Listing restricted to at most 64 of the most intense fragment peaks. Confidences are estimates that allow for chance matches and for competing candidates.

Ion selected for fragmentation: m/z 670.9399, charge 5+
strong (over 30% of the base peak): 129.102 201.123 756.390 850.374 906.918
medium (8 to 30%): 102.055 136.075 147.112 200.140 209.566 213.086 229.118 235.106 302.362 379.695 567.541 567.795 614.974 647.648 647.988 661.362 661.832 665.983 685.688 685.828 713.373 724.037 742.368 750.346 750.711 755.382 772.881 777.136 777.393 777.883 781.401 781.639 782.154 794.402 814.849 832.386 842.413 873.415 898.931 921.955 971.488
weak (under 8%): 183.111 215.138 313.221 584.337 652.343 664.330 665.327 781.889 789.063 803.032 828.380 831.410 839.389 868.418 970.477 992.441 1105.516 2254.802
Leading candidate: DINKLEEQNPDIVSEKKPATEVDPTHFEK (prob. 99%)
Calculated monoisotopic mass: 3349.6678 Da
Protein's organism: Homo sapiens
Order not shown by the fragments: D1-I2, N3-L5, S14-K17, P18-T20, E21-V22, P24-E28
Annotated peaks:
* 756.39 = y(20)+++
* 201.12 = a(2)
* 129.10 = y(1)-H2O
* 647.99 = y(17)+++
* 229.12 = b(2)
* 379.70 = y(6)++
* 794.40 = y(21)+++
* 971.49 = y(17)++
* 842.41 = b(7)
* 921.96 = y(16)++
* 147.11 = y(1)
* 685.83 = y(12)++
* 713.37 = b(6)
* 685.69 = y(18)+++
* 750.71 = b(20)+++
* 614.97 = y(16)+++
* 102.06 = imm(E)
* 724.04 = y(19)+++
* 873.42 = y(7)
* 970.48 = b(8)
* 584.34 = b(5)

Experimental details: The sample analysed here came from Homo sapiens. Proteolytic enzyme: trypsin. Fragmentation | HCD.